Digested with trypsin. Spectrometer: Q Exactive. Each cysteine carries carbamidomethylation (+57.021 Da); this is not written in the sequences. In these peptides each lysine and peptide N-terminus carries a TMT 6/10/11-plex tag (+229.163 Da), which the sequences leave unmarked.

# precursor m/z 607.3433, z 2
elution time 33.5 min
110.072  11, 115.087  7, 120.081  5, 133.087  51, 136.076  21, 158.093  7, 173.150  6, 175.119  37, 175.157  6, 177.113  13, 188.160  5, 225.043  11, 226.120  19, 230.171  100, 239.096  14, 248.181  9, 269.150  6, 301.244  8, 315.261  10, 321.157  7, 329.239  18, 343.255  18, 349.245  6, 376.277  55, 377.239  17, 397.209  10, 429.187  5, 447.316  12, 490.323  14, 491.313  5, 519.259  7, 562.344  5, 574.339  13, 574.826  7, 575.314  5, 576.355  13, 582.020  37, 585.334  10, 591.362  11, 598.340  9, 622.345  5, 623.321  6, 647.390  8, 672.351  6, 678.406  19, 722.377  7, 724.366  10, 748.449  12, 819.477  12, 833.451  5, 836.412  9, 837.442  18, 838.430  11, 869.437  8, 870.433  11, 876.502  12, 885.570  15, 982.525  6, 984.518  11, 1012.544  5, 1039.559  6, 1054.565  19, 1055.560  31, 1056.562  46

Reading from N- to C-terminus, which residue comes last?
The residue is arginine (R).

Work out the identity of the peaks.
175.119 [y(1) +R] | 623.321 [y(5)] | 724.366 [y(6) +T] | 837.442 [y(7) +L] | 377.239 [b(1) +F] | 490.323 [b(2) +L] | 591.362 [b(3) +T] | 678.406 [b(4) +S] | 876.502 [b(6) +PT] | 1039.559 [b(7) +Y] | 158.093 [y(1)-NH3] | 321.157 [y(2)-NH3] | 519.259 [y(4)-NH3] | 349.245 [a(1)] | 598.340 [prec-H2O^2+] | 120.081 [imm. F] | 136.076 [imm. Y] | 230.171 [whole tag]

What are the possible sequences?
FLTSPTYR
Confidence in the match: 99%

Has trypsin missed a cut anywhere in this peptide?
None were missed.

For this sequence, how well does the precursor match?
The mass error is +1.2 ppm, as the calculated m/z is 607.3426.

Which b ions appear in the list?
b1, b2, b3, b4, b6 and b7.